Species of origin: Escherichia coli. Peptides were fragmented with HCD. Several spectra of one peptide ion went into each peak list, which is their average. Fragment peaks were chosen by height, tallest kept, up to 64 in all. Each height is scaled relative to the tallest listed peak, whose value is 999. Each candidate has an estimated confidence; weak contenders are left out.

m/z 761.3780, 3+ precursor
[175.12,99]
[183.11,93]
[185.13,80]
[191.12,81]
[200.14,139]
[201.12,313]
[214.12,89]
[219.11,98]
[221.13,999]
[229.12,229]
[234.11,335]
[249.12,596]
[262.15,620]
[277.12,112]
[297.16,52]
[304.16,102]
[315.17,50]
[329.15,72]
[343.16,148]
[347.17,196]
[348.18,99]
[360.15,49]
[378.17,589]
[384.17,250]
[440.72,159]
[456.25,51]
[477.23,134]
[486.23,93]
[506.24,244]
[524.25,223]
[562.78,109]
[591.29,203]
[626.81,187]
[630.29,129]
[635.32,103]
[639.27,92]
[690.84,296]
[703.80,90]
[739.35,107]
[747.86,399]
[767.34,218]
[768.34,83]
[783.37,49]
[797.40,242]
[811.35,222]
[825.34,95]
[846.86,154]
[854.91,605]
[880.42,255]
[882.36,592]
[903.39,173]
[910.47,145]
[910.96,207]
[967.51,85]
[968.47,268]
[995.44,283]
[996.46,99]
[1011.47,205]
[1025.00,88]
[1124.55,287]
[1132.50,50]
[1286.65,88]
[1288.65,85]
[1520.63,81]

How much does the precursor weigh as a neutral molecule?
Applying (m/z − 1.00728) × 3 yields 2281.112 Da.

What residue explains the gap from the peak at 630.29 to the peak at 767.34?
The gap is 137.05, which matches histidine (H), residue mass 137.06.

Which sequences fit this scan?
REAEGSHIMLGAQNVDLNLSGA
Estimated confidence: 99%
Other contenders: none

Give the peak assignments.
- y(3) +SGA, 234.11
- b(4), 486.23
- b(6) +GS, 630.29
- b(7) +H, 767.34
- b(7)++, 384.17
- b(8) +I, 880.42
- b(8)++, 440.72
- b(9) +M, 1011.47
- b(9)++, 506.24
- b(10) +L, 1124.55
- b(10)++, 562.78
- b(11)++ +G, 591.29
- b(12)++ +A, 626.81
- b(13)++ +Q, 690.84
- b(14)++ +N, 747.86
- b(15)++ +V, 797.40
- b(16)++ +D, 854.91
- b(18)++ +LN, 968.47
- b(19)++ +L, 1025.00
- b(14)-NH3++, 739.35
- int(NLS-H2O), 297.16
- int(NLS), 315.17
- int(NVD), 329.15
- int(DLN), 343.16
- int(DLNL), 456.25
- b(7) iso1, 768.34

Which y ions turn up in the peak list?
y3.